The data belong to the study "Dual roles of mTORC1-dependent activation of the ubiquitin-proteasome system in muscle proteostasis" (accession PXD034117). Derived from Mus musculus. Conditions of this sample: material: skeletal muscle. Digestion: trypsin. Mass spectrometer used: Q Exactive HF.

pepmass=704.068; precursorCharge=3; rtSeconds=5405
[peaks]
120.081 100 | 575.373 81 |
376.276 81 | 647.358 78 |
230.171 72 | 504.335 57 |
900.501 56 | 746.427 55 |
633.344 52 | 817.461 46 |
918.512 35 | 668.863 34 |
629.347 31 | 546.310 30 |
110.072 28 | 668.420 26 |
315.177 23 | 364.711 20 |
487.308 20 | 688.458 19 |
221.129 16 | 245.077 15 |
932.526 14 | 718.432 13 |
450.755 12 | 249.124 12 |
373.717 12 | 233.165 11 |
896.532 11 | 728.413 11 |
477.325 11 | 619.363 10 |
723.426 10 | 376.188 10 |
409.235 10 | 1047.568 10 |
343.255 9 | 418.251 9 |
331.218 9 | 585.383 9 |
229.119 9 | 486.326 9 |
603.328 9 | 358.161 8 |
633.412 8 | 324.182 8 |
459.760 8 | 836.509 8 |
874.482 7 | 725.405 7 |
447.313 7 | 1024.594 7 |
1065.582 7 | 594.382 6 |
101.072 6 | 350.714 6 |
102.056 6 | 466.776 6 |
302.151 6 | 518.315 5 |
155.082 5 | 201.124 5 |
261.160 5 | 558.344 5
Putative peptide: [+229.1629]-TSQTVATFLDELAQK[+229.1629] (99%)
Mods: a TMT 6/10/11-plex tag on the N-terminus and a TMT 6/10/11-plex tag on K15 | Molecular formula: C88[13C]8H158N20[15N]2O30 | Monoisotopic mass: 2109.1723 Da | Matched intensity: 73% | Bonds covered: 13 of 14 | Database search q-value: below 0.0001 | Source protein: Thimet oligopeptidase (Thop1, Q8C1A5) | Location: 287-301 | Stretches of unproven order: D10-E11
Matched peaks: F immonium (120.081) | y3 (575.373) | y1 (376.276) | b4 (647.358) | cleaved tag (230.171) | y2 (504.335) | b7-H2O (900.501) | b5 (746.427) | b6 (817.461) | b7 (918.512) | b4-H2O (629.347) | b3 (546.310) | y2-NH3 (487.308) | y4 (688.458) | int TF-CO (221.129) | int DE (245.077) | y6 (932.526) | a5 (718.432) | int TF (249.124) | int FL-CO (233.165) | b5-H2O (728.413) | a4 (619.363) | int FLD (376.188) | b8-H2O (1047.568) | b2 (418.251) | b1 (331.218) | int LD (229.119) | y2-H2O (486.326) | int LDE (358.161) | b8 (1065.582) | Q immonium (101.072) | E immonium (102.056) | a3 (518.315) | int TV (201.124) | int FL (261.160) | y3-NH3 (558.344)